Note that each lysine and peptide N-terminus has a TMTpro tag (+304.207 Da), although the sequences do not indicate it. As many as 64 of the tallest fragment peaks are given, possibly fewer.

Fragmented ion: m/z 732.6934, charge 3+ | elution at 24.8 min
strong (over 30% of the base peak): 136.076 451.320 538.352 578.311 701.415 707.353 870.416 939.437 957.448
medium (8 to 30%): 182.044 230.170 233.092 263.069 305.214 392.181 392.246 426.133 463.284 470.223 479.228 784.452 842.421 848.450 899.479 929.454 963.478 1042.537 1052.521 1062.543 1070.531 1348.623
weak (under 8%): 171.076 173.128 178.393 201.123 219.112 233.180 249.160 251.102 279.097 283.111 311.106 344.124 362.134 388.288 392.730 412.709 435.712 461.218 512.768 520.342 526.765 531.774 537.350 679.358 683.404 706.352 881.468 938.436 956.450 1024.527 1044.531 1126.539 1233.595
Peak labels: [(451.320, "y(1)"), (538.352, "y(2)"), (701.415, "y(3)"), (848.450, "y(4)"), (963.478, "y(5)"), (1126.539, "y(6)"), (392.246, "b(1)"), (463.284, "b(2)"), (578.311, "b(3)"), (707.353, "b(4)"), (870.416, "b(5)"), (957.448, "b(6)"), (1070.531, "b(7)"), (1233.595, "b(8)"), (1348.623, "b(9)"), (520.342, "y(2)-H2O"), (683.404, "y(3)-H2O"), (784.452, "y(4)-CH4SO"), (899.479, "y(5)-CH4SO"), (1062.543, "y(6)-CH4SO"), (939.437, "b(6)-H2O"), (1052.521, "b(7)-H2O"), (679.358, "a(4)"), (842.421, "a(5)"), (929.454, "a(6)"), (1042.537, "a(7)"), (173.128, "internal SL-CO"), (201.123, "internal SL"), (233.092, "internal YS-H2O"), (251.102, "internal YS"), (263.069, "internal DM(ox)"), (279.097, "internal YD"), (283.111, "internal M(ox)Y-CO"), (311.106, "internal M(ox)Y"), (392.181, "internal LYD"), (426.133, "internal YDM(ox)"), (136.076, "imm(Y)"), (305.214, "cleaved tag")]
Hits:
1) SADEYSLYDM(ox)YSK (0.99)
Modified residues: oxidation on M10
Precursor error: -0.3 ppm
Bonds covered: 12 of 12
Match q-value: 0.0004
Protein match: Altered inheritance of mitochondria protein 41, mitochondrial (AIM41, Q12032)
Organism: Saccharomyces cerevisiae
Neutral mass: 2195.058 Da

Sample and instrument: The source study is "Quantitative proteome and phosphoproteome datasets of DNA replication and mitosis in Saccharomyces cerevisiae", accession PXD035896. The analysed material came from Saccharomyces cerevisiae. Sample conditions: strain: W303; material: cells; genotype: wild type; medium: YEPD (yeast extract, peptone, glucose); method: TMT isobaric labelling. Protease: trypsin. The peptide ions were fragmented by HCD.